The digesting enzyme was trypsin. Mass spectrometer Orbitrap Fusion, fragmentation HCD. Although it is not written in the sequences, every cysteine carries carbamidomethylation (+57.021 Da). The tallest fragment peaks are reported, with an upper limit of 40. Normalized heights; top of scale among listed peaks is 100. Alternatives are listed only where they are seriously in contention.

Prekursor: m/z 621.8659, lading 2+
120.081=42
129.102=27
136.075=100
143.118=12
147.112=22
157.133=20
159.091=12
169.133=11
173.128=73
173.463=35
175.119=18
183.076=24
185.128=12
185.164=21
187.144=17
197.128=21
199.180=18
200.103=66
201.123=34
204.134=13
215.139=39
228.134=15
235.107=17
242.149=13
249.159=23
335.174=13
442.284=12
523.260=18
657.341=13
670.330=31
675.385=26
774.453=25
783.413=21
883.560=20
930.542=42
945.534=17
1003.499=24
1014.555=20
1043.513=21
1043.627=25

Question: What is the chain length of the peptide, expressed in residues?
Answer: Peptide length = 13 residues.

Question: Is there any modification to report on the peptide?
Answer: No modification to report.

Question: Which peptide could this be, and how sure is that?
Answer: {"AQIGVVGLAVMGK": 0.99}

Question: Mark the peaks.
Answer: y_1-H2O = 129.102 | y_1 = 147.112 | b_2-NH3 = 183.076 | b_2 = 200.103 | y_2 = 204.134 | int GLA = 242.149 | y_3 = 335.174 | y_7 = 675.385 | y_8 = 774.453 | y_10 = 930.542 | y_11 = 1043.627